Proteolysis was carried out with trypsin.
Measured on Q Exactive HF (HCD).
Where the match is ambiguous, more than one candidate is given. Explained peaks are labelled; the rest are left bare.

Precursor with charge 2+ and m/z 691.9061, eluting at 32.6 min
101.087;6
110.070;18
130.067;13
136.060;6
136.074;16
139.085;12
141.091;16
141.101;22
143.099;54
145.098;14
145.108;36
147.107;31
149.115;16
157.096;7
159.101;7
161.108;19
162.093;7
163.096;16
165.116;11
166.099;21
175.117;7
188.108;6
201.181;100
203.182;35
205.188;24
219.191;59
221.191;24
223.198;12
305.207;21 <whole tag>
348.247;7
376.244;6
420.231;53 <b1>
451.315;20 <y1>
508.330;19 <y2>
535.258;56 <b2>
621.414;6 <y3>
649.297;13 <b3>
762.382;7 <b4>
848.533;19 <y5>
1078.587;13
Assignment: (+304.21)-DDNILGK(+304.21) (confident, 99%)
Calculated monoisotopic mass: 1381.8027 Da; Explained intensity: 25%; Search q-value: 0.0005; Neutral mass: 1381.798 Da; Order not shown by the fragments: none